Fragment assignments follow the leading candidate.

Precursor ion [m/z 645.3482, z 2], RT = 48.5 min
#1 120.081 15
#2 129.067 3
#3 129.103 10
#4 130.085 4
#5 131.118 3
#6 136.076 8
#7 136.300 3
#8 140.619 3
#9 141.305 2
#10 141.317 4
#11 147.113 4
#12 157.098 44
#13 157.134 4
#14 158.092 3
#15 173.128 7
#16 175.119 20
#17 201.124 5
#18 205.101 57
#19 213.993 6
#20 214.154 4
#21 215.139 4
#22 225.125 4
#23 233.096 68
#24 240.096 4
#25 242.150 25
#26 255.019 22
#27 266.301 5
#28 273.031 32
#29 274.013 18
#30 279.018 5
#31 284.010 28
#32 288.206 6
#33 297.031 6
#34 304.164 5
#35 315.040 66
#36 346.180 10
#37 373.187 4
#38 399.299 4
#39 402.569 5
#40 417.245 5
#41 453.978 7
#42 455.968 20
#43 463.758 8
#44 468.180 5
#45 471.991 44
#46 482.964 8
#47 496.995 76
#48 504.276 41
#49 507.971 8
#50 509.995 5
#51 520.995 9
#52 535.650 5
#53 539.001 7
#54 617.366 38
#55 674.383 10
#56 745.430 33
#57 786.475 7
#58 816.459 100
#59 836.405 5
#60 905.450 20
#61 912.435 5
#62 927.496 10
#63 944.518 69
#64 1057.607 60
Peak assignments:
mz,ion
816.46,y7
944.52,y8
233.10,b2
1057.61,y9
205.10,a2
504.28,y4
617.37,y5
745.43,y6
242.15,internal LQ
175.12,y1
927.50,y8-NH3
346.18,b3
463.76,y8-H2O++
173.13,internal LS-CO
304.16,y2
201.12,internal LS
417.25,y3
214.15,internal LQ-CO
158.09,y1-NH3
Proposed peptide: TMLQAQLSLER
Confidence: 0.99
PTMs: none | Calculated monoisotopic mass: 1288.6809 Da | Precursor error: +0.7 ppm | Intensity explained: 50% | Protein match: Cerebellar degeneration-related protein 2 (CDR2, Q01850) | Neutral mass: 1288.682 Da | Residues the ladder does not order: T1-M2

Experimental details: Taxon: Homo sapiens. The method of fragmentation was HCD.